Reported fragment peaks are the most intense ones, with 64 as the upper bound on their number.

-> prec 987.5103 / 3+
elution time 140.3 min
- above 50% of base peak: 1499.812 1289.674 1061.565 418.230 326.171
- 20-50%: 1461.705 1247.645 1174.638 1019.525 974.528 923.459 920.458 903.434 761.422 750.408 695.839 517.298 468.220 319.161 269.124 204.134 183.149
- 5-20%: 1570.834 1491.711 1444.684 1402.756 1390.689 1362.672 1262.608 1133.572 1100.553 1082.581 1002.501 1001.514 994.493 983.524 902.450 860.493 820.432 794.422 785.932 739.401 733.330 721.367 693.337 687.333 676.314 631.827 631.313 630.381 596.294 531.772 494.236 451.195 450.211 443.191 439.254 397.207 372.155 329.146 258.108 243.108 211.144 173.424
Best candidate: QAPGNPQGGIVNQEAPIDISNVMLVVDGK
Estimated probability: 99%
Modified residues: none
Elemental formula: C127H210N36O43S
Monoisotopic mass: 2959.5073 Da
Intensity explained: 76%
Bond coverage: 19 of 28
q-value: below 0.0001
Measured neutral mass: 2959.509 Da
Order taken from the database: Q1-N5, P6-Q7, G8-I10, Q13-E14, G28-K29
Peak labels:
mz,ion
183.149,int(PI-CO)
204.134,y2
211.144,int(PI)
243.108,int(NQ)
258.108,int(QE)
269.124,int(PGN)
319.161,y3
326.171,int(PID)
329.146,int(QEA)
397.207,int(APID)
418.230,y4
439.254,int(PIDI)
443.191,int(NQEA)
450.211,b5-H2O
451.195,b5-NH3
468.220,b5
494.236,int(PGNPQ)
517.298,y5
630.381,y6
693.337,b7
733.330,b8-NH3
750.408,y14 2+
761.422,y7
785.932,y15 2+
860.493,y8
902.450,b10-H2O
903.434,b10-NH3
920.458,b10
974.528,y9
1001.514,b11-H2O
1002.501,b11-NH3
1019.525,b11
1061.565,y10
1133.572,b12
1174.638,y11
1289.674,y12
1402.756,y13
1444.684,b15-NH3
1461.705,b15
1499.812,y14

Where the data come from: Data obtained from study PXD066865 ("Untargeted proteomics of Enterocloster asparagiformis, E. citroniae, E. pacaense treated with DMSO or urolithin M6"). Conditions of this sample: material: cell lysate; treatment: vehicle (DMSO); time: 4 h. Cleaved with trypsin. The instrument was Orbitrap Fusion.